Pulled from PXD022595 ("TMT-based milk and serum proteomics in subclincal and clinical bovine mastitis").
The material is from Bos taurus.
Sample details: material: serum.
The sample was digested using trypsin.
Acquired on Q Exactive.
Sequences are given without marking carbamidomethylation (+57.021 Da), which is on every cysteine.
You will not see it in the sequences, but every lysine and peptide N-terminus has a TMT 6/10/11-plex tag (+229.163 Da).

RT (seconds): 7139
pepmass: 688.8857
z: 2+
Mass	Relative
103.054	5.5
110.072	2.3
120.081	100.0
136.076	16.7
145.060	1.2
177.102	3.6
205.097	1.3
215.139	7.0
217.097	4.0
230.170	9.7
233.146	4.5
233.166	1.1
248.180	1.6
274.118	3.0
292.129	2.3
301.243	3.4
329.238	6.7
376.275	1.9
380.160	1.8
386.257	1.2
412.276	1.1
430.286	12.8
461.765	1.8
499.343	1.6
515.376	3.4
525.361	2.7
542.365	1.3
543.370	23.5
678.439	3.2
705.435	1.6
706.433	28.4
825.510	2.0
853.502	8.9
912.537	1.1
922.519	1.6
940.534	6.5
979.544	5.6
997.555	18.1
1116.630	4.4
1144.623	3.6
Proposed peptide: VTIYFSGFLT
Match probability: 99%
Lower-ranked matches: none
PTMs: only the fixed ones
Formula: C65[13C]4H102N11[15N]O17
Monoisotopic mass: 1375.7590 Da
Explained intensity: 92%
Backbone bonds with an ion: 8 of 9
Observed mass: 1375.757 Da
Assignments: 233.146 y(2) +LT | 329.238 b(1) +V | 430.286 b(2) +T | 543.370 b(3) +I | 706.433 b(4) +Y | 853.502 b(5) +F | 940.534 b(6) +S | 997.555 b(7) +G | 1144.623 b(8) +F | 215.139 y(2)-H2O | 412.276 b(2)-H2O | 525.361 b(3)-H2O | 922.519 b(6)-H2O | 979.544 b(7)-H2O | 301.243 a(1) | 515.376 a(3) | 678.439 a(4) | 825.510 a(5) | 912.537 a(6) | 1116.630 a(8) | 145.060 internal SG | 177.102 internal GF-CO | 205.097 internal GF | 274.118 internal FSG-H2O | 292.129 internal FSG | 120.081 F immonium | 136.076 Y immonium | 230.170 tag ion